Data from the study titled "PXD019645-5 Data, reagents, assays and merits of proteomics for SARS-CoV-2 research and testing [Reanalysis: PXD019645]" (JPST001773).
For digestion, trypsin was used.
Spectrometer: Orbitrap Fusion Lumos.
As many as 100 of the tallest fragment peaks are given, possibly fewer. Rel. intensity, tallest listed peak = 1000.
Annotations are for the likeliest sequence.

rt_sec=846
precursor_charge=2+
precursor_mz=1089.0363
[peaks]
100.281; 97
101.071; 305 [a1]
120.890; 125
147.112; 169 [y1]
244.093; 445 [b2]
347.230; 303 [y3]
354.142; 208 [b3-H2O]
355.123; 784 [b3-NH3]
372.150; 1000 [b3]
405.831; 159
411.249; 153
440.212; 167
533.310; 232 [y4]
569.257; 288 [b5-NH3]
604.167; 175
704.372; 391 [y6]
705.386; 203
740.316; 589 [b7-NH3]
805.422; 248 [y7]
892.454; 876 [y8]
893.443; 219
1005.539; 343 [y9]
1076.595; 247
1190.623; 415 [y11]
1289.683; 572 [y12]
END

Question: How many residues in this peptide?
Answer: It contains 20 residues.

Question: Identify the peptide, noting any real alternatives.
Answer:
1) QDQITNGMVNAISTGNWSLK (high)